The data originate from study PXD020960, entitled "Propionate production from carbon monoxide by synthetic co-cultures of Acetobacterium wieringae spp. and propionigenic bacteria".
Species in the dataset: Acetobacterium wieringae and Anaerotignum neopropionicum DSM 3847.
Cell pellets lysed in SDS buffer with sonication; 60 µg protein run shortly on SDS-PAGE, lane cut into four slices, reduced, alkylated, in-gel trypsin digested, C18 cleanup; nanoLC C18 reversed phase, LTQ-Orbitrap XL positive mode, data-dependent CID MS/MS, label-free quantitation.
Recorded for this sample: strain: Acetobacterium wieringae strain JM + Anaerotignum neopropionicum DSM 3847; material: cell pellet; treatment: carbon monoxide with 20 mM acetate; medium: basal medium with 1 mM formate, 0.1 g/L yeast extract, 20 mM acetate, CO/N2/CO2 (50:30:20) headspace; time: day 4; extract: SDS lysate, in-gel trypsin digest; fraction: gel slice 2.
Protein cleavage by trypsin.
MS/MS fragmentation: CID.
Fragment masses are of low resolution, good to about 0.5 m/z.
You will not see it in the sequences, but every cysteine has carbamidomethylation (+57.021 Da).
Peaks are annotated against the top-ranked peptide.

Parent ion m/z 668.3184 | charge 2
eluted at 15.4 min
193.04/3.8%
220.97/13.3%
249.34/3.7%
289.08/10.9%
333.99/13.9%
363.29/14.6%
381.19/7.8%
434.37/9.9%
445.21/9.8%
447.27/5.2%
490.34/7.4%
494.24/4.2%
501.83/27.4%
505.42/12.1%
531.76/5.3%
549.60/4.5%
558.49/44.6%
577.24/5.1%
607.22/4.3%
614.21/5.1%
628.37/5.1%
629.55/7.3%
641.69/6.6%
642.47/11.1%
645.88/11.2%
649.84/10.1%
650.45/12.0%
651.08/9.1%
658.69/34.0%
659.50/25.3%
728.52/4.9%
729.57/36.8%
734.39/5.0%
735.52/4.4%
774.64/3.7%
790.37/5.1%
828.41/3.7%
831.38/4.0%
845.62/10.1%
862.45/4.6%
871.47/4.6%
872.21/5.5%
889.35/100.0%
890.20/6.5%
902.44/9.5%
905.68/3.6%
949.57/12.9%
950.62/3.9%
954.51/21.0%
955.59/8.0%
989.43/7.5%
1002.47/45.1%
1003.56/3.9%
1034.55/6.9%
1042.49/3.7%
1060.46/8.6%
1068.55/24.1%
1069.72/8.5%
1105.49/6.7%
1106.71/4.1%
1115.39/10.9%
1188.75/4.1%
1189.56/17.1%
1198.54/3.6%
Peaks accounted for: 193.04 -> a2, 220.97 -> b2, 333.99 -> b3, 434.37 -> y4, 445.21 -> y8(2+), 447.27 -> b4, 501.83 -> y9(2+), 505.42 -> y5, 558.49 -> y10(2+), 607.22 -> b5, 642.47 -> y6, 729.57 -> y7, 831.38 -> b7, 871.47 -> y8-18, 889.35 -> y8, 890.20 -> y8 isotope, 902.44 -> b8, 989.43 -> b9, 1002.47 -> y9, 1003.56 -> y9 isotope, 1042.49 -> b10-18, 1060.46 -> b10, 1115.39 -> y10, 1189.56 -> b11
Potential peptides: {"GYLICSHASAEK": 0.90}
Chemical formula: C57H90N16O19S; Calculated mass: 1334.6289 Da; Precursor error: -5.0 ppm; Intensity explained: 55%; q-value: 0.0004; Neutral mass: 1334.622 Da